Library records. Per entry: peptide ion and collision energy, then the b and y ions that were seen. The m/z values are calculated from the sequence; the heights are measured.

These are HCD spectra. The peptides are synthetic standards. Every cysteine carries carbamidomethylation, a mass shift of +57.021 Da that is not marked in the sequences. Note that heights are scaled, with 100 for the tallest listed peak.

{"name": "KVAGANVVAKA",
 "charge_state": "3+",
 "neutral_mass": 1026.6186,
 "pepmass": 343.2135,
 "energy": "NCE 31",
 "peaks": [[218.150,99,"y2"],[289.187,100,"y3"],[299.208,19,"b3"],[356.229,35,"b4"],[388.255,48,"y4"],[427.266,63,"b5"],[541.309,25,"b6"]]}

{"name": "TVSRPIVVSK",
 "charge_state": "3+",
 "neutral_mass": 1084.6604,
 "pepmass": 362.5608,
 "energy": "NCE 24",
 "peaks": [[147.113,4,"y1"],[201.123,7,"b2"],[234.145,7,"y2"],[327.700,1,"b6^2"],[333.213,3,"y3"],[399.763,1,"y7^2"],[432.282,2,"y4"],[443.279,100,"y8^2"],[470.285,1,"b9^2"],[492.814,22,"y9^2"],[642.419,2,"y6"],[654.393,1,"b6"],[753.462,1,"b7"]]}

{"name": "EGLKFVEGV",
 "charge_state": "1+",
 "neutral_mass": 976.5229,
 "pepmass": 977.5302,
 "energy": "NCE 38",
 "peaks": [[118.086,9,"y1"],[187.071,83,"b2"],[300.155,38,"b3"],[428.250,30,"b4"],[575.319,100,"b5"],[674.387,24,"b6"]]}

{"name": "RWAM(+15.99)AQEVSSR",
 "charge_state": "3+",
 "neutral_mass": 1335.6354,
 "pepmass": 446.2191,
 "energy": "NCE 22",
 "peaks": [[175.119,5,"y1"],[224.629,6,"y4^2"],[262.151,5,"y2"],[281.134,50,"b4^2"],[289.151,2,"y5^2"],[316.652,22,"b5^2"],[343.188,3,"b2"],[349.183,62,"y3"],[353.180,3,"y6^2"],[380.682,27,"b6^2"],[388.698,3,"y7^2"],[414.225,27,"b3"],[445.203,29,"b7^2"],[448.251,73,"y4"],[462.216,2,"y8^2"],[494.737,2,"b8^2"],[538.253,1,"b9^2"],[561.260,58,"b4"],[577.294,100,"y5"],[581.769,2,"b10^2"],[590.774,19,"y10^2"],[632.297,34,"b5"],[705.353,12,"y6"],[760.356,20,"b6"],[776.390,5,"y7"],[889.398,16,"b7"]]}

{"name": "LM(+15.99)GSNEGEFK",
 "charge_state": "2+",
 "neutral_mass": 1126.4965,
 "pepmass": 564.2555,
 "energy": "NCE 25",
 "peaks": [[147.113,4,"y1"],[261.127,21,"b2"],[294.181,12,"y2"],[318.148,3,"b3"],[362.169,1,"y6^2"],[405.180,1,"b4"],[423.224,1,"y3"],[480.245,7,"y4"],[507.713,34,"y9^2"],[519.223,1,"b5"],[609.288,3,"y5"],[648.266,1,"b6"],[705.287,1,"b7"],[723.331,5,"y6"],[810.363,6,"y7"],[834.330,3,"b8"],[867.384,100,"y8"],[981.398,1,"b9"],[1014.420,11,"y9"]]}

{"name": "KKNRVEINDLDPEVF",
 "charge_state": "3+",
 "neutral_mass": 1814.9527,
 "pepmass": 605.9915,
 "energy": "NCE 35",
 "peaks": [[129.102,10,"b2^2"],[166.086,68,"y1"],[186.124,1,"b3^2"],[257.197,1,"b2"],[265.155,18,"y2"],[378.230,1,"b6^2"],[434.772,2,"b7^2"],[491.250,2,"y4"],[491.793,4,"b8^2"],[527.341,1,"b4"],[549.307,26,"b9^2"],[605.849,19,"b10^2"],[626.410,1,"b5"],[663.362,100,"b11^2"],[711.889,14,"b12^2"],[755.452,4,"b6"],[776.410,52,"b13^2"],[825.944,6,"b14^2"],[868.536,2,"b7"],[982.579,1,"b8"],[1097.606,4,"b9"],[1210.690,2,"b10"],[1325.717,8,"b11"]]}

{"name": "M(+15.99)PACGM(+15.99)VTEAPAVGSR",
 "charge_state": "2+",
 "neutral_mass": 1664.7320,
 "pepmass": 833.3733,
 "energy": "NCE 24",
 "peaks": [[175.119,5,"y1"],[245.095,29,"b2"],[262.151,2,"y2"],[316.133,22,"b3"],[319.172,48,"y3"],[418.241,9,"y4"],[476.163,23,"b4"],[489.278,2,"y5"],[533.185,3,"b5"],[586.331,100,"y6"],[595.795,2,"y12^2"],[657.368,53,"y7"],[675.811,11,"y13^2"],[680.220,12,"b6"],[711.329,44,"y14^2"],[759.856,28,"y15^2"],[779.288,24,"b7"],[786.410,29,"y8"],[880.336,6,"b8"],[887.458,81,"y9"],[986.527,35,"y10"],[1009.379,19,"b9"],[1080.416,32,"b10"],[1133.562,8,"y11"],[1190.583,36,"y12"],[1248.506,4,"b12"],[1347.574,13,"b13"],[1350.614,35,"y13"],[1421.651,8,"y14"]]}

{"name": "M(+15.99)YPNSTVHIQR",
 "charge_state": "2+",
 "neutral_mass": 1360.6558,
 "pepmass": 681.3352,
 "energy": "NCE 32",
 "peaks": [[175.119,7,"y1"],[303.178,9,"y2"],[311.106,12,"b2"],[408.159,3,"b3"],[416.262,8,"y3"],[420.738,3,"y7^2"],[477.759,5,"y8^2"],[526.286,66,"y9^2"],[553.320,20,"y4"],[607.817,7,"y10^2"],[652.389,9,"y5"],[753.437,10,"y6"],[840.469,18,"y7"],[954.512,17,"y8"],[1051.564,100,"y9"]]}

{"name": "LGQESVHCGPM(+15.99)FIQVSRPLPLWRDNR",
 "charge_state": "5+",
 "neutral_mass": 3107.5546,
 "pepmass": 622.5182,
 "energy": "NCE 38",
 "peaks": [[171.113,24,"b2"],[175.119,31,"y1"],[289.162,100,"y2"],[299.171,6,"b3"],[404.189,5,"y3"],[430.230,4,"y6^2"],[441.586,2,"y10^3"],[456.206,3,"b8^2"],[478.757,3,"y7^2"],[546.306,9,"y13^3"],[583.825,10,"y9^2"],[584.001,9,"y14^3"],[633.023,17,"y15^3"],[705.392,7,"y11^2"],[714.386,7,"y17^3"],[733.393,16,"y18^3"],[786.737,13,"y19^3"],[818.955,11,"y13^2"],[832.423,5,"y20^3"],[875.497,10,"y14^2"],[949.031,6,"y15^2"]]}

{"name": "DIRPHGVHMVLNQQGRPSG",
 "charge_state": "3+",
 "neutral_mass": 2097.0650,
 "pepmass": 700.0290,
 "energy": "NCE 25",
 "peaks": [[163.071,10,"y2"],[260.124,21,"y3"],[456.744,100,"b8^2"],[473.247,28,"y5"],[522.264,94,"b9^2"],[571.798,98,"b10^2"],[601.305,46,"y6"],[628.340,61,"b11^2"],[685.362,36,"b12^2"],[729.364,23,"y7"],[749.391,22,"b13^2"],[775.421,19,"b7"],[843.407,66,"y8"],[857.434,15,"y16^2"],[919.981,27,"b16^2"],[956.491,65,"y9"],[1055.559,28,"y10"],[1186.600,22,"y11"]]}

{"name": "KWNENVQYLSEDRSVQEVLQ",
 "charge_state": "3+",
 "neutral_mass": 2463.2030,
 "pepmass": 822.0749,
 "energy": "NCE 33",
 "peaks": [[147.076,100,"y1"],[260.160,54,"y2"],[315.182,2,"b2"],[336.659,1,"b5^2"],[359.229,2,"y3"],[386.193,2,"b6^2"],[429.224,2,"b3"],[450.222,2,"b7^2"],[488.271,1,"y4"],[531.754,4,"b8^2"],[558.267,3,"b4"],[588.296,1,"b9^2"],[631.812,1,"b10^2"],[672.310,4,"b5"],[771.378,7,"b6"],[831.897,2,"b13^2"],[875.413,3,"b14^2"],[899.437,8,"b7"],[924.947,8,"b15^2"],[988.977,11,"b16^2"],[1053.498,30,"b17^2"],[1062.500,5,"b8"],[1103.032,12,"b18^2"],[1159.574,5,"b19^2"],[1175.584,2,"b9"],[1289.633,2,"y11"]]}

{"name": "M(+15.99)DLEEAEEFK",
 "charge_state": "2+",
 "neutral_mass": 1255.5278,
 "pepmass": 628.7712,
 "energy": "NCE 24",
 "peaks": [[147.113,21,"y1"],[263.070,85,"b2"],[294.181,31,"y2"],[376.154,76,"b3"],[423.224,14,"y3"],[505.196,25,"b4"],[552.266,18,"y4"],[623.304,35,"y5"],[634.239,7,"b5"],[705.276,7,"b6"],[752.346,71,"y6"],[881.389,100,"y7"],[994.473,80,"y8"],[1109.500,24,"y9"],[1110.430,8,"b9"]]}